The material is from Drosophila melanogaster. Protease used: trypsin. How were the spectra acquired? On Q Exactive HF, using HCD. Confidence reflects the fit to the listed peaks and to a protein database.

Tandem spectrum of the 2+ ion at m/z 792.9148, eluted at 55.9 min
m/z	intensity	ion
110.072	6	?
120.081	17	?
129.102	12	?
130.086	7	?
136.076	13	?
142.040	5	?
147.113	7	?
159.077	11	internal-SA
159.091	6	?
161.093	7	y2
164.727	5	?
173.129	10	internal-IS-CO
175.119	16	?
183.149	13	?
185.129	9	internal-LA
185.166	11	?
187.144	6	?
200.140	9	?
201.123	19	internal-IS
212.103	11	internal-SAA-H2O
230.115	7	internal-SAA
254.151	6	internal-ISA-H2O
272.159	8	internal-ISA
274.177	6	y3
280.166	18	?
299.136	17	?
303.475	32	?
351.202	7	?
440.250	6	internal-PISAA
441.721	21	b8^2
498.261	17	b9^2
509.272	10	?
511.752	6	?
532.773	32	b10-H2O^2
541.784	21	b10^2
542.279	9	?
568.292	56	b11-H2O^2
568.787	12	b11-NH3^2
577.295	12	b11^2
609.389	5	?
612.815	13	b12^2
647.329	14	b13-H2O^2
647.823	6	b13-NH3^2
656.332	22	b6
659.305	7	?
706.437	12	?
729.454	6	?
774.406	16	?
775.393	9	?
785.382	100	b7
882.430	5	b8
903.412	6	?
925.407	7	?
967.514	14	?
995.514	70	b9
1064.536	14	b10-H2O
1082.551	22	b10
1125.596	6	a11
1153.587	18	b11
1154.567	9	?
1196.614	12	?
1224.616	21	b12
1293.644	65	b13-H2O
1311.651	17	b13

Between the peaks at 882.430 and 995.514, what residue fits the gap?
The residue mass of leucine or isoleucine (L/I) is 113.084, which matches the gap of 113.084.

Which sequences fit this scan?
DGVRDLEPISAASLAA (99%)